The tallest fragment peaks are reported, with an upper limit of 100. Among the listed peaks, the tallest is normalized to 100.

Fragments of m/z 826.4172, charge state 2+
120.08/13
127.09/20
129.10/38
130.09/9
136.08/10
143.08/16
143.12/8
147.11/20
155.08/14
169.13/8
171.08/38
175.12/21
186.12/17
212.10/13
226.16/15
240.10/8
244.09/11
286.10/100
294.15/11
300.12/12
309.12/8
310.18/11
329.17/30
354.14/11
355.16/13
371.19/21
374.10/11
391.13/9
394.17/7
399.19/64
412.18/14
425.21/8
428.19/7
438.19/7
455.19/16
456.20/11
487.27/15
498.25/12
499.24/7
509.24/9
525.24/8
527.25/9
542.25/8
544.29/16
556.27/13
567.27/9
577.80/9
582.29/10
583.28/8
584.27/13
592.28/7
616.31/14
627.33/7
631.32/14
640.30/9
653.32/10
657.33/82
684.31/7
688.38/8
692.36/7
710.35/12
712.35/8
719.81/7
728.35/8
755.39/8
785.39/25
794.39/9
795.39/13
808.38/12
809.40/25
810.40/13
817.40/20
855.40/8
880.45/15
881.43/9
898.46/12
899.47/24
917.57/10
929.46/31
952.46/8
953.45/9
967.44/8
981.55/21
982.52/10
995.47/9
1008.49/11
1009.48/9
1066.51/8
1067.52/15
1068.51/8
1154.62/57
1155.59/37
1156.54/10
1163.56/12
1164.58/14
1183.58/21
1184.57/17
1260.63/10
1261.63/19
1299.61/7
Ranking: {"(fo)-NPNTSEPQHLLVM(ox)K": "40%"}
Peak assignments:
147.11 → y1 +K
294.15 → y2 +M(ox)
981.55 → y8
755.39 → y13^2
240.10 → b2 +(fo)-NP
354.14 → b3 +N
455.19 → b4 +T
129.10 → y1-18
130.09 → y1-17
212.10 → a2
817.40 → prec-18^2

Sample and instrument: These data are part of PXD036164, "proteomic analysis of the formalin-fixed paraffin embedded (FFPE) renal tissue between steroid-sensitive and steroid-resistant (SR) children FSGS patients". Organism of origin: Homo sapiens. Sample conditions: material: kidney biopsy, formalin-fixed paraffin-embedded; clinical group: focal segmental glomerulosclerosis (children). The peptides result from digestion with trypsin. Data were collected with HCD fragmentation on Q Exactive HF.